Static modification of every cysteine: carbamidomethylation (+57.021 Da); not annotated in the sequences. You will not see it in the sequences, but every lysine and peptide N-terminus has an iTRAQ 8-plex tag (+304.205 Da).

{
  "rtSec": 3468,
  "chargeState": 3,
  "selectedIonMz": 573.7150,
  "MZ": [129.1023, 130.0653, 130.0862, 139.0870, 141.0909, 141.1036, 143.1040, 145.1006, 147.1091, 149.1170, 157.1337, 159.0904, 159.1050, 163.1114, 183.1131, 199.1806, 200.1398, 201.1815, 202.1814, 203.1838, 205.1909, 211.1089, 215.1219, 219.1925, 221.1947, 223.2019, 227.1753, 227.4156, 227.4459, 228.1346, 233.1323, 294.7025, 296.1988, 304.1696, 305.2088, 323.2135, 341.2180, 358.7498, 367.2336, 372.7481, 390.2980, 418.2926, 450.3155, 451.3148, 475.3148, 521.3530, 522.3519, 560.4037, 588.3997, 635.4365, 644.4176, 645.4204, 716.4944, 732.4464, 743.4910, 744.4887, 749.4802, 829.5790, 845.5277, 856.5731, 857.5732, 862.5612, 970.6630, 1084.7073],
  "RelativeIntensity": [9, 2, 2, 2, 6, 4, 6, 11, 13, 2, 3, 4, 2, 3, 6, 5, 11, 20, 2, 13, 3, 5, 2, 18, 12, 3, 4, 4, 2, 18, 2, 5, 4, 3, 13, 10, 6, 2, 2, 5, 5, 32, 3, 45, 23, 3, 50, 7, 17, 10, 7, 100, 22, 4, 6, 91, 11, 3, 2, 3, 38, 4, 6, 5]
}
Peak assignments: 451.3148 = y1 +K; 522.3519 = y2 +A; 635.4365 = y3 +L; 749.4802 = y4 +N; 862.5612 = y5 +L; 418.2926 = b1 +I; 475.3148 = b2 +G; 588.3997 = b3 +L; 645.4204 = b4 +G; 744.4887 = b5 +V; 857.5732 = b6 +I; 970.6630 = b7 +L; 1084.7073 = b8 +N; 732.4464 = y4-NH3; 845.5277 = y5-NH3; 390.2980 = a1; 560.4037 = a3; 716.4944 = a5; 829.5790 = a6; 199.1806 = int IL-CO; 200.1398 = int LN-CO; 227.1753 = int IL; 228.1346 = int LN; 341.2180 = int ILN; 305.2088 = cleaved tag
Rank 1: IGLGVILNLAK (prob. 0.99)
Modifications: only the fixed ones
Formula: C66[13C]14H143N19[15N]2O19
Share of listed intensity explained: 72%
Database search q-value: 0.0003
Source protein: NAD(+) hydrolase SARM1 (SARM1, A0A452DP93)
Protein's organism: Capra hircus
Observed mass: 1718.123 Da
Residues the ladder does not order: none

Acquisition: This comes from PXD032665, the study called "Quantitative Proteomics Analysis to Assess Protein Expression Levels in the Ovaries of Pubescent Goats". The analysed material came from Capra hircus. Recorded for this sample: strain: Anhui white goat; material: ovary; itraq mix: prepubertal and pubertal ovaries. The digesting enzyme was trypsin. The instrument was Q Exactive HF.